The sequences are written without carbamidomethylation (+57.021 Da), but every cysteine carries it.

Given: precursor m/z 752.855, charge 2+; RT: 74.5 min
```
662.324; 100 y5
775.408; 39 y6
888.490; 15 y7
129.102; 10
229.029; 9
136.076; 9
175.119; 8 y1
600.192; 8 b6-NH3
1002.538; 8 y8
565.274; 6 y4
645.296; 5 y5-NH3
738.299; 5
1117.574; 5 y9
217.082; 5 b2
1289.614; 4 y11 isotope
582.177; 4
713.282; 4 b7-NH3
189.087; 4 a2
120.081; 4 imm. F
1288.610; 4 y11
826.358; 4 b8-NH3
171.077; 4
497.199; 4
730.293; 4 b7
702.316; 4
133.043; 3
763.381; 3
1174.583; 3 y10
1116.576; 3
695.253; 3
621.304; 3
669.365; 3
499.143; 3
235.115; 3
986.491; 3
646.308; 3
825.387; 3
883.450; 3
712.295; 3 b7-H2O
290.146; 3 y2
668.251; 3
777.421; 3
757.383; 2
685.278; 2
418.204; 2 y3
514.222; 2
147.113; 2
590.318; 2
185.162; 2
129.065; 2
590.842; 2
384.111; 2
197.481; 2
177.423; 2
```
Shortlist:
  TDNGN[+0.9840]NLLPFQDR	50%
  TDN[+0.9840]GNNLLPFQDR	40%
Protein: Cytoplasmic polyadenylation element-binding protein 3 (CPEB3, Q8NE35)

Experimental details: Species of origin: Homo sapiens. Sample details: material: frontal cortex; clinical group: Alzheimer's disease. Protease for the digest: trypsin. The spectra come from Orbitrap Eclipse, and fragmentation was by HCD.